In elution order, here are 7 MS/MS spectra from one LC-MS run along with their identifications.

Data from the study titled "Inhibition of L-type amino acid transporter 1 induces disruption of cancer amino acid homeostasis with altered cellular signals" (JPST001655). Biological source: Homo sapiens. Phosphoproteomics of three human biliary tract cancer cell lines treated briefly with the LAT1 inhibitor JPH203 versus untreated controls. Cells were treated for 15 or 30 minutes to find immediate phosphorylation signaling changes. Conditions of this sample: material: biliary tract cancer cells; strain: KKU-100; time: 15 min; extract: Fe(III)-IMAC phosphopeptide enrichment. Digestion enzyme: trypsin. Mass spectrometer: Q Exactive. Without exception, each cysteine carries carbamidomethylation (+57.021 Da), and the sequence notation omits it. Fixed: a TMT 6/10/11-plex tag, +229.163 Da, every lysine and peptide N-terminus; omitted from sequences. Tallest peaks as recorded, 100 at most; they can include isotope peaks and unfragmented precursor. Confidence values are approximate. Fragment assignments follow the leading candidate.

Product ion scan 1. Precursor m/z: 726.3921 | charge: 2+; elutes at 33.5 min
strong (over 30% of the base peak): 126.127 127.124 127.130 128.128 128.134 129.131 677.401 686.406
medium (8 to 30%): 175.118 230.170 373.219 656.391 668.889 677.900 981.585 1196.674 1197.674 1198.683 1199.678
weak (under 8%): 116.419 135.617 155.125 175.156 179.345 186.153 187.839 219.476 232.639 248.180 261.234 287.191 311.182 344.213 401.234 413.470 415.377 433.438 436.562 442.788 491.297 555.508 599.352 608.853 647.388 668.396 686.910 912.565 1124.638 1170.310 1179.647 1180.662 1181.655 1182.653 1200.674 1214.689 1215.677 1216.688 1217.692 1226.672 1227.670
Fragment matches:
mz,ion
175.12,y1 +R
373.22,y3 +PT
287.19,b1 +G
344.21,b2 +G
401.23,b3 +G
912.57,b6 +PGK
981.59,b7-H3PO4
491.30,b7-H3PO4 2+
677.40,parent-H3PO4 2+
230.17,whole tag
126.13,reporter ion
127.12,reporter ion
127.13,reporter ion
128.13,reporter ion
128.13,reporter ion
129.13,reporter ion
677.90,parent-H3PO4 2+ 13C
First choice: GGGPGKS(+79.97)PTR - very strong
Modifications: phosphorylation on S7
Taxon: Homo sapiens

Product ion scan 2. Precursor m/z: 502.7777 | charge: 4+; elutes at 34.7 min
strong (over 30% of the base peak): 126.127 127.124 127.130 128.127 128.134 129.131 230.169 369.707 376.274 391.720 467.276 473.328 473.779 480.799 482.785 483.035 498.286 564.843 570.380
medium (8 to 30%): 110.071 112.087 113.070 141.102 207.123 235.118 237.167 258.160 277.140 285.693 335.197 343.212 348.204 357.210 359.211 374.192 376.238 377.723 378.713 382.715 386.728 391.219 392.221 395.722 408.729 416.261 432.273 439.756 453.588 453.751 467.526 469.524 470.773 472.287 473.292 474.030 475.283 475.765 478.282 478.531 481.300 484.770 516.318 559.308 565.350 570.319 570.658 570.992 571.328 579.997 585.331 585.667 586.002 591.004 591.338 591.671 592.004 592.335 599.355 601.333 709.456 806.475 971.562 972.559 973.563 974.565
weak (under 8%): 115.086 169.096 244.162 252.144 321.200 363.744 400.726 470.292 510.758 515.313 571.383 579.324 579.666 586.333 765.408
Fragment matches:
mz,ion
376.27,y1 +K
473.33,y2 +P
237.17,y2 2+
570.38,y3 +P
285.69,y3 2+
363.74,y4 2+ +R
432.27,y5 2+ +H
480.80,y6 2+ +P
516.32,y7 2+ +A
564.84,y8 2+ +P
359.21,b1 +E
515.31,b2 +R
258.16,b2 2+
357.21,b4 2+ +PT
709.46,y4-NH3
472.29,y6-NH3 2+
599.36,y9-H3PO4 2+
498.29,b2-NH3
348.20,b4-H2O 2+
391.72,b5-H3PO4 2+
475.77,b7-H3PO4 2+
478.28,parent-H3PO4 4+
141.10,PA-CO internal
169.10,PA internal
207.12,PH-CO internal
235.12,PH internal
391.22,PHR internal
559.31,PAPHR internal
110.07,immonium H
112.09,immonium R-NH3
230.17,whole tag
126.13,reporter ion
127.12,reporter ion
127.13,reporter ion
128.13,reporter ion
128.13,reporter ion
129.13,reporter ion
392.22,b5-H3PO4 2+ 13C
478.53,parent-H3PO4 4+ 13C
481.30,y6 2+ 13C
565.35,y8 2+ 13C
First choice: ERPTS(+79.97)PAPHRPPK - strong; else ERPT(+79.97)SPAPHRPPK - very weak
The fragments leave the site open.
Modifications: phosphorylation on S5
Taxon: Homo sapiens

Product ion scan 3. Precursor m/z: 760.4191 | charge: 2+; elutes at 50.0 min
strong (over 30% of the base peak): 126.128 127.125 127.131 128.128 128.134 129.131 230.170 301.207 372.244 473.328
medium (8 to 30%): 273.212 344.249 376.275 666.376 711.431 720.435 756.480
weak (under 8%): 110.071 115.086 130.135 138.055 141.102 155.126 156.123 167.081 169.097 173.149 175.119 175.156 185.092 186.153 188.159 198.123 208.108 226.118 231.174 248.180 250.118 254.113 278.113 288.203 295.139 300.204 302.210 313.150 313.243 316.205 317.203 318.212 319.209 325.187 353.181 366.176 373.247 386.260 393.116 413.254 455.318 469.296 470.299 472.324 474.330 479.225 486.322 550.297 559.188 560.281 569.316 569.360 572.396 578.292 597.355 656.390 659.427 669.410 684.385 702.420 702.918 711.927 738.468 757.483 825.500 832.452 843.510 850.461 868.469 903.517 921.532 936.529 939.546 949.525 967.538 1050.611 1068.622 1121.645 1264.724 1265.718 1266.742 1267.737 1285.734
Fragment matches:
mz,ion
376.28,y1 +K
473.33,y2 +P
572.40,y3 +V
659.43,y4 +S
756.48,y5 +P
301.21,b1 +A
372.24,b2 +A
469.30,b3 +P
597.36,b4 +Q
455.32,y2-H2O
738.47,y5-H2O
825.50,y6-H3PO4
413.25,y6-H3PO4 2+
1050.61,y8-H3PO4
1121.65,y9-H3PO4
666.38,b5-H3PO4
850.46,b7-H3PO4
949.53,b8-H3PO4
273.21,a1
344.25,a2
569.36,a4
711.43,parent-H3PO4 2+
141.10,AP-CO internal
167.08,PS-H2O internal
169.10,AP internal
185.09,PS internal
198.12,PQ-CO internal
226.12,PQ internal
393.12,PQS(+79.97) internal
230.17,whole tag
126.13,reporter ion
127.13,reporter ion
127.13,reporter ion
128.13,reporter ion
128.13,reporter ion
129.13,reporter ion
130.14,reporter ion
231.17,whole tag 13C
302.21,b1 13C
373.25,b2 13C
470.30,b3 13C
474.33,y2 13C
711.93,parent-H3PO4 2+ 13C
757.48,y5 13C
First choice: AAPQS(+79.97)PSVPK - very strong
Modifications: phosphorylation on S5
Taxon: Homo sapiens

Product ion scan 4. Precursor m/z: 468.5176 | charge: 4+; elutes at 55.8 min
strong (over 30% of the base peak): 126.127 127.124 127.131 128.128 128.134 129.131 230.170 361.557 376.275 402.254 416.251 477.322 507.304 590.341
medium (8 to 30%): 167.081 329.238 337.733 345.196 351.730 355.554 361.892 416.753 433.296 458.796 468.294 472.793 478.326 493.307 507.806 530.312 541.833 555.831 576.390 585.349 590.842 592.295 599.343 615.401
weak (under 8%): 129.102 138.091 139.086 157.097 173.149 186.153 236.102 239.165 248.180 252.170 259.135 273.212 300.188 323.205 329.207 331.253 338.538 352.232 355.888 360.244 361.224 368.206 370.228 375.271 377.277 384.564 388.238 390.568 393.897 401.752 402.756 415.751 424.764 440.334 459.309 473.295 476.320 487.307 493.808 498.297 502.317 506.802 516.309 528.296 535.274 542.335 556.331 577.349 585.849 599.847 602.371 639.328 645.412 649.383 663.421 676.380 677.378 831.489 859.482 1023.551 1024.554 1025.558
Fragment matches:
mz,ion
376.28,y1 +K
477.32,y2 +T
239.17,y2 2+
576.39,y3 +V
663.42,y4 +S
345.20,b1 +D
351.73,b2 2+ +K
831.49,b3 +E
416.25,b3 2+
472.79,b4 2+ +I
459.31,y2-H2O
645.41,y4-H2O
507.30,b5-H3PO4 2+
555.83,b6-H3PO4 2+
599.34,b7-H3PO4 2+
639.33,b7-H2O 2+
487.31,KE internal
230.17,whole tag
126.13,reporter ion
127.12,reporter ion
127.13,reporter ion
128.13,reporter ion
128.13,reporter ion
129.13,reporter ion
352.23,b2 2+ 13C
377.28,y1 13C
416.75,b3 2+ 13C
473.30,b4 2+ 13C
478.33,y2 13C
507.81,b5-H3PO4 2+ 13C
556.33,b6-H3PO4 2+ 13C
599.85,b7-H3PO4 2+ 13C
First choice: DKEIS(+79.97)PSVTK - very strong
Modifications: phosphorylation on S5
Taxon: Homo sapiens

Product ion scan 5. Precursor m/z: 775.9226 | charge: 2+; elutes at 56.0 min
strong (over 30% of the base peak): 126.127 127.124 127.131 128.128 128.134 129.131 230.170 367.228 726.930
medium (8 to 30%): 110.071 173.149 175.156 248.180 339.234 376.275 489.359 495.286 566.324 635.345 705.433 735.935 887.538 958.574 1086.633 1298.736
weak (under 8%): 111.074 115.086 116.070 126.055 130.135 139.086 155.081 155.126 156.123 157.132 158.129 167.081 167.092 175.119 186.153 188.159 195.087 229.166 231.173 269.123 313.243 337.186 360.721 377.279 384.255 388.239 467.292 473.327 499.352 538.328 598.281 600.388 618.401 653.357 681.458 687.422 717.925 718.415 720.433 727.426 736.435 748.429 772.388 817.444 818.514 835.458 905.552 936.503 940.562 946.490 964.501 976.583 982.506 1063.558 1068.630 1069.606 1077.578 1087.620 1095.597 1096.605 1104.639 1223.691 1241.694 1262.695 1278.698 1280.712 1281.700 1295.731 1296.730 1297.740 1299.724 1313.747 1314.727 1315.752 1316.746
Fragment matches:
mz,ion
376.28,y1 +K
489.36,y2 +L
618.40,y3 +E
705.43,y4 +S
818.51,y5 +I
367.23,b1 +H
495.29,b2 +Q
566.32,b3 +A
600.39,y3-H2O
687.42,y4-H2O
887.54,y6-H3PO4
958.57,y7-H3PO4
1086.63,y8-H3PO4
635.35,b4-H3PO4
748.43,b5-H3PO4
835.46,b6-H3PO4
964.50,b7-H3PO4
1077.58,b8-H3PO4
339.23,a1
467.29,a2
538.33,a3
726.93,parent-H3PO4 2+
110.07,immonium H
230.17,whole tag
126.13,reporter ion
127.12,reporter ion
127.13,reporter ion
128.13,reporter ion
128.13,reporter ion
129.13,reporter ion
130.14,reporter ion
111.07,immonium H 13C
231.17,whole tag 13C
377.28,y1 13C
727.43,parent-H3PO4 2+ 13C
First choice: HQAS(+79.97)ISELK - strong; else HQASIS(+79.97)ELK - very weak
The fragments leave the site open.
Modifications: phosphorylation on S4
Taxon: Homo sapiens

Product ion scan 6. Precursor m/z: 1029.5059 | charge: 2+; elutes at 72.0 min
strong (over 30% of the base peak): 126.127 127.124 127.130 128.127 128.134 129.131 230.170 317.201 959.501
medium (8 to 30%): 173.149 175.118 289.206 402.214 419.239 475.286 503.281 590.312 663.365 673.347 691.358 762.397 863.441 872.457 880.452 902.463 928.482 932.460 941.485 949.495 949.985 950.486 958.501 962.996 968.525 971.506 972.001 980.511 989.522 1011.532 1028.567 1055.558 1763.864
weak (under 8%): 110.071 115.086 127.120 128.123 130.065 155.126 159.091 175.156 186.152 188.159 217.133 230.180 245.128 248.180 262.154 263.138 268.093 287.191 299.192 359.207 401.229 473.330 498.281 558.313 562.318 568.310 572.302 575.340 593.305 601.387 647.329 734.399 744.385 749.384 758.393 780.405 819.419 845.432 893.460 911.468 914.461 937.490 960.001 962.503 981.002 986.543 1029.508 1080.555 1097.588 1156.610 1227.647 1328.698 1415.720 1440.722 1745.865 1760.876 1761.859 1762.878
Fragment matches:
mz,ion
175.12,y1 +R
419.24,y3 +PF
575.34,y4 +R
317.20,b1 +S
503.28,b2 +W
590.31,b3 +S
691.36,b4 +T
762.40,b5 +A
863.44,b6 +T
401.23,y3-H2O
402.21,y3-NH3
558.31,y4-NH3
1011.53,y9-NH3
1097.59,y10-H3PO4
572.30,b3-H2O
673.35,b4-H2O
744.39,b5-H2O
845.43,b6-H2O
932.46,b7-H3PO4
893.46,b15-H3PO4 2+
289.21,a1
475.29,a2
562.32,a3
663.37,a4
734.40,a5
980.51,parent-H3PO4 2+
1029.51,parent 2+
159.09,immonium W
230.17,whole tag
126.13,reporter ion
127.12,reporter ion
127.12,reporter ion
127.13,reporter ion
128.12,reporter ion
128.13,reporter ion
128.13,reporter ion
129.13,reporter ion
First choice: SWSTATS(+79.97)PLGGERPFR - very strong
Modifications: phosphorylation on S7
Taxon: Homo sapiens

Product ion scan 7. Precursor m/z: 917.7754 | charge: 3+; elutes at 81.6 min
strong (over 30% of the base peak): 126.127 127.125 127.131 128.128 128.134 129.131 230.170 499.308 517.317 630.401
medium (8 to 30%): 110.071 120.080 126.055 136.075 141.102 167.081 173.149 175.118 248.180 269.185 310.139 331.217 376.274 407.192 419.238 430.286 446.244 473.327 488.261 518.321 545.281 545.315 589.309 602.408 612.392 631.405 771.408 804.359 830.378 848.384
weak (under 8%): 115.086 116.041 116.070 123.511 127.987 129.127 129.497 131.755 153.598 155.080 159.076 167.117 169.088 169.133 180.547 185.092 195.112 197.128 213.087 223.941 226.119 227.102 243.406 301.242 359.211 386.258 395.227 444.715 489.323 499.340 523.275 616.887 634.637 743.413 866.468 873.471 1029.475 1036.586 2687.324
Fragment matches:
mz,ion
175.12,y1 +R
419.24,y3 +PF
331.22,b1 +T
430.29,b2 +V
517.32,b3 +S
630.40,b4 +L
1036.59,b8
488.26,y4-H3PO4
589.31,y5-H3PO4
848.38,y8-H3PO4
499.31,b3-H2O
612.39,b4-H2O
489.32,a3
602.41,a4
155.08,GP internal
159.08,GT internal
167.12,PP-CO internal
185.09,PD-CO internal
195.11,PP internal
213.09,PD internal
226.12,GPA internal
310.14,PPD internal
395.23,SLPP internal
407.19,PPPD internal
120.08,immonium F
230.17,whole tag
126.13,reporter ion
127.13,reporter ion
127.13,reporter ion
128.13,reporter ion
128.13,reporter ion
129.13,reporter ion
129.13,reporter ion
518.32,b3 13C
631.41,b4 13C
First choice: TVSLPPPDLGTGTDGPAGSDTS(+79.97)PFR - strong
Modifications: phosphorylation on S22
Taxon: Homo sapiens